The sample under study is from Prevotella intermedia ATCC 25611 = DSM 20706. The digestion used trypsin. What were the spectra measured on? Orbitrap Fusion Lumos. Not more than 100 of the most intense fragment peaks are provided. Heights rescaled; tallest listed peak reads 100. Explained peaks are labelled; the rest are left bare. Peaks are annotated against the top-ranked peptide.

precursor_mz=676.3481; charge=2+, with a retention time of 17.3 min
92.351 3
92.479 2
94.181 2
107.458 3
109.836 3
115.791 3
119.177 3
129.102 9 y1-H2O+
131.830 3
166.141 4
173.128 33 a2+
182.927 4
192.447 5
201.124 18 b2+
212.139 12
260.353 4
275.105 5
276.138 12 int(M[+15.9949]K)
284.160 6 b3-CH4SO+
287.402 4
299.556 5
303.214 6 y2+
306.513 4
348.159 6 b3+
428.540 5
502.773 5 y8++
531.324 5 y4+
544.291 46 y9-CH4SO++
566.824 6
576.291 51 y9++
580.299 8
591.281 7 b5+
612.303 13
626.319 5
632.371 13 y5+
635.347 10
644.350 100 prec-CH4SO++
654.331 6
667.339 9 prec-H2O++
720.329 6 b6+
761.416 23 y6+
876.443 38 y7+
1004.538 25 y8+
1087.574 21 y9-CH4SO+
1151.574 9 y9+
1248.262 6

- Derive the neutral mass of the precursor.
  With 1.00728 as the proton mass, (m/z − 1.00728) × 2 = 1350.682 Da.

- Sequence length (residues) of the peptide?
  Number of residues: 11.

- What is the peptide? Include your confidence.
  TVM[+15.9949]KDETVERK (almost certain)

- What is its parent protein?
  Phosphoribosylformylglycinamidine synthase (purL, A0A2D3L7F0), residues 564 to 574.